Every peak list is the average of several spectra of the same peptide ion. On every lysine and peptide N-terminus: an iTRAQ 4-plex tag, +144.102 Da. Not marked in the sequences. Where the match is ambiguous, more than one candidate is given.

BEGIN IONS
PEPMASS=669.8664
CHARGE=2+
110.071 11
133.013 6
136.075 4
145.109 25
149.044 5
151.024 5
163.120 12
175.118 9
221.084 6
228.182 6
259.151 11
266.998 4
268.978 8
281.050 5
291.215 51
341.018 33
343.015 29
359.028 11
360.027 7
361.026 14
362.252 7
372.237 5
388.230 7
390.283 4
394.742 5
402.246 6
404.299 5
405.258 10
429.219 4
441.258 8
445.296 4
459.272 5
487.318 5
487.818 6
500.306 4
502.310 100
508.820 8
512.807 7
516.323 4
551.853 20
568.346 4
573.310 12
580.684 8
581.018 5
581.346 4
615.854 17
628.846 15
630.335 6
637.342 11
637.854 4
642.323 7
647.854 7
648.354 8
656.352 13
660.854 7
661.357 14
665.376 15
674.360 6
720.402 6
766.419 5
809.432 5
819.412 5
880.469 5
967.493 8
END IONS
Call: NISNTYPNK
Est. probability: 99%
Runners-up: none in contention
Modified residues: only the fixed ones
Molecular formula: C53[13C]6H95N15[15N]2O18
Intensity explained: 47%
Cleavages seen: 8 of 8
Assigned peaks: y1 291.22; y2 405.26; y3 502.31; y4 665.38; y5 766.42; y6 880.47; y7 967.49; b1 259.15; b2 372.24; b3 459.27; b4 573.31; b5 674.36; y2-NH3 388.23; y4-NH3 648.35; b3-H2O 441.26; b5-H2O 656.35; b6-H2O 819.41; precursor-H2O^2+ 660.85; precursor-NH3^2+ 661.36; immonium Y 136.08; whole tag 145.11

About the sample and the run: The sample was sourced from Plasmodium falciparum. Precursors were fragmented using HCD.